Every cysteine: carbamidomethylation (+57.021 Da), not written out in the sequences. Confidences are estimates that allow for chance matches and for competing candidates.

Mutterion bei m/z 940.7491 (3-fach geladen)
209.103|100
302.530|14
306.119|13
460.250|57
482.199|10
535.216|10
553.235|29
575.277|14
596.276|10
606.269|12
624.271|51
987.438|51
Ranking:
  HADGTAAPGAEPSTSDRPDAPEDDSPTR	90%
Modified residues: none | Elemental formula: C113H174N36O49 | Calculated monoisotopic mass: 2819.2230 Da | Precursor mass error: +0.9 ppm | Share of listed intensity explained: 90% | Bond coverage: 7 of 27 | Observed mass: 2819.225 Da | Stretches of unproven order: H1-A2, D3-T5, P8-D19, A20-D23, S25-R28
Fragment annotation:
209.103|100 (b2)
302.530|14 (?)
306.119|13 (b3-H2O)
460.250|57 (y4)
482.199|10 (b5)
535.216|10 (?)
553.235|29 (b6)
575.277|14 (y5)
596.276|10 (a7)
606.269|12 (?)
624.271|51 (b7)
987.438|51 (y9)

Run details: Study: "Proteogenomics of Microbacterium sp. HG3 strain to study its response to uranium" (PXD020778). organism=Microbacterium sp. Experimental condition: strain: HG3. Protease for the digest: trypsin. MS/MS acquired on Q Exactive HF.